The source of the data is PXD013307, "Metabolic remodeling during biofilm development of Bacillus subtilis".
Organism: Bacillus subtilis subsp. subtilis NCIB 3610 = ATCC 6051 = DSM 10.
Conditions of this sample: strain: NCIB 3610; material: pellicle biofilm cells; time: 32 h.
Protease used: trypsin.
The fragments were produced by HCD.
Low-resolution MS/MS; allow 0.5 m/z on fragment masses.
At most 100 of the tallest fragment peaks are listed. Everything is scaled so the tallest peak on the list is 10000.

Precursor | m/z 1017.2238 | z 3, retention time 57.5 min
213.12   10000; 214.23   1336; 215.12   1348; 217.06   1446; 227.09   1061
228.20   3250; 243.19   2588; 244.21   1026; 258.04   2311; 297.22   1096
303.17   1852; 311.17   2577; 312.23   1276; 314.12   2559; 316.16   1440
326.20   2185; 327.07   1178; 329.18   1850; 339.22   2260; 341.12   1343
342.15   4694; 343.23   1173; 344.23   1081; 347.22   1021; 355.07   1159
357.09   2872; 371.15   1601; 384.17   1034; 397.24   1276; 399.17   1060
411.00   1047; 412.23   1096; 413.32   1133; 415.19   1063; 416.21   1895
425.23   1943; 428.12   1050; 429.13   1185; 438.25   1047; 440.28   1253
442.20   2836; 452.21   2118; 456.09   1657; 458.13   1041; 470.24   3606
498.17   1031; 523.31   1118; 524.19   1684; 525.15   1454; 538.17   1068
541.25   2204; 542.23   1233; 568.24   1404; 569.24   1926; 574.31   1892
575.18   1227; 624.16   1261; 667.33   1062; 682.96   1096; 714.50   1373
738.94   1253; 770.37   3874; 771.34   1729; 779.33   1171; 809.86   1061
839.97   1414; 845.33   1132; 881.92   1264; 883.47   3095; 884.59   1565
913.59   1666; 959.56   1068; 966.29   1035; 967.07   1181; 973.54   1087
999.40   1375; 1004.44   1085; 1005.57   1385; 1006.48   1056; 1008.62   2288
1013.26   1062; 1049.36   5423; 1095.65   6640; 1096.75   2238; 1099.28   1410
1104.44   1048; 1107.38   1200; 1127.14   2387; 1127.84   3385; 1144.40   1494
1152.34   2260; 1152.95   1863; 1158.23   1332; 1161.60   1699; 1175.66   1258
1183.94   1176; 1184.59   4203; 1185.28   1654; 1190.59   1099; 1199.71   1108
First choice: VIEAGVLDGVSAIFGM[Oxidation]HNKPDLPVGTIGVK (98%)
Modifications: oxidation on M16 | Mass error: +5.8 ppm | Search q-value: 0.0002 | Observed mass: 3048.650 Da
Peak labels: b2 213.12, y2-H2O 228.20, y3 303.17, a3 314.12, b3 342.15, y4-NH3 or b8(2+) 399.17, y4 416.21, a5 or y9(2+) 442.20, b5-H2O 452.21, b5 470.24, b6 569.24, y6 574.31, y8 770.37, y8+i 771.34, y16(2+) 839.97, y9 883.47, y9+i 884.59, y17(2+) 913.59, y19(2+) 1005.57, y20(2+) 1049.36, y11 1095.65, y11+i 1096.75, y22(2+) 1127.14, y23(2+) 1184.59